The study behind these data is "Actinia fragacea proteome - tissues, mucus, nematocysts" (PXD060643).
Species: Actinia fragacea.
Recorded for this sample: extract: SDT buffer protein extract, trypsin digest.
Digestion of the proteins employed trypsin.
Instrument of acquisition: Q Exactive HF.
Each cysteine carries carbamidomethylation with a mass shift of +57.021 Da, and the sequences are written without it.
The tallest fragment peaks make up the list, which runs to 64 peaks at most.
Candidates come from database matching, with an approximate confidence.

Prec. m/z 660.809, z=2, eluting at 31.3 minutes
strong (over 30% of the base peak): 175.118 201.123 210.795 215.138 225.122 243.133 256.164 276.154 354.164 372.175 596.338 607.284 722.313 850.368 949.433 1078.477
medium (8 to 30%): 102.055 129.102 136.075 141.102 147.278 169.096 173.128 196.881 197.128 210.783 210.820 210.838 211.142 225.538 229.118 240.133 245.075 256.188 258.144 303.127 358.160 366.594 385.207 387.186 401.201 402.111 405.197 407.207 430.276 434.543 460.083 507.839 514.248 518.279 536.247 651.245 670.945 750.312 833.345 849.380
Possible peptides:
#1 EIEVQDAEMTR (99%)
Mods: none
Chemical formula: C53H89N15O22S
Calculated mass: 1319.6027 Da
Intensity explained: 51%
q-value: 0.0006
Interpreted peaks:
102.055: a1
175.118: y1
201.123: int EV-CO
215.138: a2
225.122: b2-H2O
229.118: int EV
243.133: b2
354.164: b3-H2O
372.175: b3
407.207: y3
536.247: y4
607.284: y5
722.313: y6
833.345: y7-NH3
850.368: y7
949.433: y8
1078.477: y9